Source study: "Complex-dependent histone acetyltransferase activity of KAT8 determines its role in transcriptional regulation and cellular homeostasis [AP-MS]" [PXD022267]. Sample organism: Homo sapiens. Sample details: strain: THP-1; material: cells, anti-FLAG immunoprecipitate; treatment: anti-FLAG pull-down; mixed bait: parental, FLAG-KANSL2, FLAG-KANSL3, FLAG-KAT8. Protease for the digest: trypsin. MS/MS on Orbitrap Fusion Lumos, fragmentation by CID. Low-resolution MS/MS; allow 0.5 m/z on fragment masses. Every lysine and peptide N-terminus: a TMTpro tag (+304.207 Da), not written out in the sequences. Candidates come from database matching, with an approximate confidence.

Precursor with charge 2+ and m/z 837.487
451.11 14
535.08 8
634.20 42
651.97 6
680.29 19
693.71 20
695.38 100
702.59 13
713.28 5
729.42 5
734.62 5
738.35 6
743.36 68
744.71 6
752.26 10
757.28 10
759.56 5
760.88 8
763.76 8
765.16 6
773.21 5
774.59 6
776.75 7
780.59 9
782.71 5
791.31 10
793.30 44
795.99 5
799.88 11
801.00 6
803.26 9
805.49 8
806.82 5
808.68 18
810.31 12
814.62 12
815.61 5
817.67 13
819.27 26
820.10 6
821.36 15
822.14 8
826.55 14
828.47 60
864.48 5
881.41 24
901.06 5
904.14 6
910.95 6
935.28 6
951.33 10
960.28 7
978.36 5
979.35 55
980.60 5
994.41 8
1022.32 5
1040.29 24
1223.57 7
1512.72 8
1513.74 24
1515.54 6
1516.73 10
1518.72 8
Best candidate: NNFLWPFK (highly likely)
Matched intensity: 37%
Protein match: Large ribosomal subunit protein uL30 (RPL7, P18124)
Taxon: Homo sapiens
Precursor neutral mass: 1672.959 Da
Stretches of unproven order: N1-F3, P6-F7
Explained peaks: 451.11 [y1], 680.29 [b3], 695.38 [y3], 793.30 [b4], 828.47 [parent-H2O 2+], 864.48 [y4-NH3], 881.41 [y4], 979.35 [b5], 994.41 [y5], 1223.57 [b7]